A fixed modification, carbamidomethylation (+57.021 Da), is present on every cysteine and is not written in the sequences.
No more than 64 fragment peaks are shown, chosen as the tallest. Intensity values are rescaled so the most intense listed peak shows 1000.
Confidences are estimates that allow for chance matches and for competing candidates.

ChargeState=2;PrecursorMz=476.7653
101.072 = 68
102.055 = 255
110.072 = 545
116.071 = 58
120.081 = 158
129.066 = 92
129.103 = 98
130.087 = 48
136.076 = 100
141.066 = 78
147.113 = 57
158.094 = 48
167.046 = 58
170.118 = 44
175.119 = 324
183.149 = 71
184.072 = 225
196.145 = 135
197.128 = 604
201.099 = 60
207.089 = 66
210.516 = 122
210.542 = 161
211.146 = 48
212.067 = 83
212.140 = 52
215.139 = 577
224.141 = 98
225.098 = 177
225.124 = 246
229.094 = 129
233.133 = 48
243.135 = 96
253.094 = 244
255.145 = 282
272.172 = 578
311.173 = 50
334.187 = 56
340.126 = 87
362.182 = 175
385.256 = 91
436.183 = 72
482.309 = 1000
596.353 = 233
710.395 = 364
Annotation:
- 175.119: y1 +R
- 272.172: y2 +P
- 385.256: y3 +L
- 482.309: y4 +P
- 596.353: y5 +N
- 710.395: y6 +N
- 243.135: b2 +EL
- 158.094: y1-NH3
- 255.145: y2-NH3
- 225.124: b2-H2O
- 102.055: a1
- 215.139: a2
- 183.149: internal PL-CO
- 201.099: internal NN-CO
- 211.146: internal PL
- 229.094: internal NN
Ranked matches:
#1 ELNNPLPR [high, 99%]
PTMs: none
Chemical formula: C41H69N13O13
Theoretical neutral mass: 951.5138 Da
Matched intensity: 53%
Backbone bonds with an ion: 6 of 7
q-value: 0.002
Precursor neutral mass: 951.516 Da

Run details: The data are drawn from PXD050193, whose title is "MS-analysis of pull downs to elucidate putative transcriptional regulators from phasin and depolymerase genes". The biological material was derived from Cupriavidus necator H16. The sample: strain: Re2058/pCB113 (derived from H16); material: promoter pull-down eluate from crude protein extract; medium: mineral salts medium with canola oil and urea; treatment: promoter DNA pull-down. The proteins were cleaved with trypsin. The instrument used was Q Exactive HF. The peak lists were processed by MaxQuant, which moves fragments of known charge to their 1+ m/z.